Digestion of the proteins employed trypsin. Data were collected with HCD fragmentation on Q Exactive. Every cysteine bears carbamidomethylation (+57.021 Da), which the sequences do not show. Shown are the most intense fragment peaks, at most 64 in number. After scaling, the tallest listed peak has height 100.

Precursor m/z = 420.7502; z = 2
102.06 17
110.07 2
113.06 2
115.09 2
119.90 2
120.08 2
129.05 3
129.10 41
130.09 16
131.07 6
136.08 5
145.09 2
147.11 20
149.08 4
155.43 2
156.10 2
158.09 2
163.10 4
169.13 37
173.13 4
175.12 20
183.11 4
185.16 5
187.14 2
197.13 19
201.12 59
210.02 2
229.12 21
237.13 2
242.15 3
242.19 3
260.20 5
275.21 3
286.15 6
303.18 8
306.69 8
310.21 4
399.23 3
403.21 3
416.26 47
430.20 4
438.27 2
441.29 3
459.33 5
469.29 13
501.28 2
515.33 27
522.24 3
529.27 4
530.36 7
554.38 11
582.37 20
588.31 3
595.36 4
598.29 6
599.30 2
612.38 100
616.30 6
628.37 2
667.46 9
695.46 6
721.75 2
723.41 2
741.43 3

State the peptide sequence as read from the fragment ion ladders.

For the precursor at m/z 420.7502 in charge state 2+, the neutral mass is 839.486 Da.

y series, read from the C-terminus, starting from water plus a proton (19.018):
y1 175.12: +156.10 = R
y2 303.18: +128.06 = Q
y3 416.26: +113.08 = L/I
y4 515.33: +99.07 = V
y5 612.38: +97.05 = P
Last y ion to whole peptide (MH+): 228.11 = a gap that fits D + L/I, or E + V, or M + P (order open)

So far the sequence reads {228.11}PVLQR, with masses in place of the unread parts. Any L could be I.

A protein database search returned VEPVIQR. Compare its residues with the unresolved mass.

VE weighs 228.111, for the gap of 228.11.
The whole peptide comes to 839.487 Da, against 839.486 measured.

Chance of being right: 99%
Annotation: 102.06 imm(E), 158.09 y1-NH3+, 169.13 PV-CO internal, 175.12 y1+, 197.13 PV internal, 201.12 a2+, 229.12 b2+, 242.15 IQ internal, 286.15 y2-NH3+, 303.18 y2+, 306.69 y5++, 310.21 PVI internal, 399.23 y3-NH3+, 416.26 y3+, 438.27 PVIQ internal, 515.33 y4+, 595.36 y5-NH3+, 612.38 y5+, 723.41 y6-H2O+
Another precursor seems to contribute: ERSGVSLAALKK/3 at m/z 420.25, with 147.11 y1+, 275.21 y2+, 430.20 b4+, 459.33 y4+, 529.27 b5+, 530.36 y5+, 616.30 b6+